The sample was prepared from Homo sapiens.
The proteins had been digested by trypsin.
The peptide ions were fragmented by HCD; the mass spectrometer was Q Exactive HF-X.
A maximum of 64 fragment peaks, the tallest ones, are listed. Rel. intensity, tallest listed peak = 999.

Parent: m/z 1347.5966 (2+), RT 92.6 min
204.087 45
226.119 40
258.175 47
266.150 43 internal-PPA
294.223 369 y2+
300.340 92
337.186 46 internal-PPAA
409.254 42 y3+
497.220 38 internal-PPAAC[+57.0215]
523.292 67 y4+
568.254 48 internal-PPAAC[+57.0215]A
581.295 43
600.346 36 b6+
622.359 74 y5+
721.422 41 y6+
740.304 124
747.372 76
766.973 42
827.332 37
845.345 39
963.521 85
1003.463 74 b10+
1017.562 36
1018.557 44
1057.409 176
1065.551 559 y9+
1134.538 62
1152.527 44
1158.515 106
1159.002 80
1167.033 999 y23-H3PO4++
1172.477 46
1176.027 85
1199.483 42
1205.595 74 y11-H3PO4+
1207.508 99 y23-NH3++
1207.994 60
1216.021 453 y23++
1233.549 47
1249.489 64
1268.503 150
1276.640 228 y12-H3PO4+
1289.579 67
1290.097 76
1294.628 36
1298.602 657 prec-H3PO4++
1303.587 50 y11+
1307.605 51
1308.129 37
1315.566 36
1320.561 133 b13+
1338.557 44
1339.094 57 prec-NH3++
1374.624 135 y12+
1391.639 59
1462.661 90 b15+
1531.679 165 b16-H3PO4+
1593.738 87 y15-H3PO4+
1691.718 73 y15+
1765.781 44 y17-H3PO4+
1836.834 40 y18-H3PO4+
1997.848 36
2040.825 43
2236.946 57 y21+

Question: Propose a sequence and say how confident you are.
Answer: MK[+4.0251]PPAAC[+57.0215]AGDMADAAS[+79.9663]PC[+57.0215]SVVNDLR[+6.0201] [secure, 99%]

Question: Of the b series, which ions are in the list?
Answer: b6, b10, b13 and b15.